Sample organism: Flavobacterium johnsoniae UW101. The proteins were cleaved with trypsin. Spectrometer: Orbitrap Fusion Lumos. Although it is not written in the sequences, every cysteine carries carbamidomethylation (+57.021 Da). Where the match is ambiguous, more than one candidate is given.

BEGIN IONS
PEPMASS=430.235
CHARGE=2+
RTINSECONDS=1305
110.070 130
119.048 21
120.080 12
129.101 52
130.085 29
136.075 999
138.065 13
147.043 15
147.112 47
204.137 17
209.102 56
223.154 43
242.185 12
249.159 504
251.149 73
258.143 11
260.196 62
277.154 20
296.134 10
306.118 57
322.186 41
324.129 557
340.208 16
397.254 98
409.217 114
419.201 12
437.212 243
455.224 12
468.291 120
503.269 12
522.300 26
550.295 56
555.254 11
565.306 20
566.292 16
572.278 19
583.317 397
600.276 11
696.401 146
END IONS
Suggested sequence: YIDAHIK
Reliability: 0.99
Modifications: none
Elemental formula: C40H62N10O11
Bonds covered: 6 of 6
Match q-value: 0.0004
Measured neutral mass: 858.455 Da
Assignments: imm H 110.070, y1-H2O 129.101, y1-NH3 130.085, imm Y 136.075, y1 147.112, internal-AH 209.102, internal-HI-CO 223.154, y2-H2O 242.185, a2 249.159, internal-HI 251.149, y2 260.196, b2 277.154, internal-AHI 322.186, internal-DAH 324.129, y3 397.254, internal-IDAH 437.212, y4 468.291, y5-H2O 565.306, y5-NH3 566.292, a5 572.278, y5 583.317, b5 600.276, y6 696.401